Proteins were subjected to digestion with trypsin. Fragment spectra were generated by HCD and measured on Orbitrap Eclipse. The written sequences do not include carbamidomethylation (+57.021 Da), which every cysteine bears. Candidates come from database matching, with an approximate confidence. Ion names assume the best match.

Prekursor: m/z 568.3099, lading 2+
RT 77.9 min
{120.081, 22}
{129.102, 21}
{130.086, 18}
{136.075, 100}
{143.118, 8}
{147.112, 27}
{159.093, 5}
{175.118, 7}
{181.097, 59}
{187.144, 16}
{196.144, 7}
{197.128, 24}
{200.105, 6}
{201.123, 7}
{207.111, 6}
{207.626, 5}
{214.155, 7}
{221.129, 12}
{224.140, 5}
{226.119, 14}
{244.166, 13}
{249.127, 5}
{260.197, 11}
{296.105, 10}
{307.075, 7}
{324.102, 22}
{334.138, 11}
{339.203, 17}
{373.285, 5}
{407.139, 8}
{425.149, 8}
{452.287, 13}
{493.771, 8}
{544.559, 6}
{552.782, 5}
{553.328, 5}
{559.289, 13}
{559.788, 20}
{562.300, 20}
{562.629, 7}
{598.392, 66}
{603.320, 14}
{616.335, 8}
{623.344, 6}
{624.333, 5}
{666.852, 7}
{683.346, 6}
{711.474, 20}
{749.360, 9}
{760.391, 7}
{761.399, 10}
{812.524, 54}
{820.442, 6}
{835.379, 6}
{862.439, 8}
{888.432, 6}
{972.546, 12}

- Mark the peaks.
  129.102 y1-H2O | 130.086 y1-NH3 | 136.075 imm Y | 147.112 y1 | 226.119 PQ internal | 260.197 y2 | 296.105 a2 | 324.102 b2 | 339.203 LPQ internal | 373.285 y3 | 407.139 b3-H2O | 425.149 b3 | 452.287 LPQI internal | 598.392 y5 | 711.474 y6 | 812.524 y7 | 972.546 y8

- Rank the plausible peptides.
  YCTLPQILK
How sure: near certain, 99%
Next best: none found

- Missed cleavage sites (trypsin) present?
  No missed cleavages.

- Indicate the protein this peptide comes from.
  Phytanoyl-CoA dioxygenase, peroxisomal (Phyh, G3GVQ7), residues 133 to 141.

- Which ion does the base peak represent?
  The annotation at m/z 136.075 is imm Y, which stands for the immonium ion of tyrosine.

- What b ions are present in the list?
  b2 and b3.